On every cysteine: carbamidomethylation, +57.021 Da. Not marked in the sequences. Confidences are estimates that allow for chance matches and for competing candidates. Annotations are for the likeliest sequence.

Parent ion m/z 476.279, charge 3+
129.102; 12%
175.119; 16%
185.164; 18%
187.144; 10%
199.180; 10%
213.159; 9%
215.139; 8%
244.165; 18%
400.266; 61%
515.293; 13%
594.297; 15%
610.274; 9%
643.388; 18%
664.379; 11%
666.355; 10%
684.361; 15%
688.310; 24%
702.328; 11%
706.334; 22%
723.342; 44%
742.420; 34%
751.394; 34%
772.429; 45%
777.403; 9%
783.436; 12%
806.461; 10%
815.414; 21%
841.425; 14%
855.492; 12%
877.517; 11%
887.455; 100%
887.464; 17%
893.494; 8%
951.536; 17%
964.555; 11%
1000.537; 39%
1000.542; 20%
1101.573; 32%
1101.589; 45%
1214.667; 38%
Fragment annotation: y_1+ (175.119), y_3+ (400.266), y_4+ (515.293), y_5+ (643.388), y_6+ (772.429), y_7+ (887.455), y_8+ (1000.542), y_9+ (1101.589), y_10+ (1214.667), y_11++ (664.379), b_2+ (213.159), a_2+ (185.164), int LT-CO (187.144), int LT (215.139)
Peptide call: VLLTLDEKDPKR
Match confidence: 99%
Modified residues: none | Monoisotopic mass: 1425.8191 Da | Intensity explained: 47% | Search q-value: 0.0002 | Neutral mass: 1425.815 Da

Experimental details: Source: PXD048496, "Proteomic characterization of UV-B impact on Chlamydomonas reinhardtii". The origin of the sample is Chlamydomonas reinhardtii. Conditions of this sample: material: cells, membrane-enriched pellet; treatment: UV-B; time: 16 h; medium: High Salt Medium. Proteolytic enzyme: trypsin. Spectra from Q Exactive HF.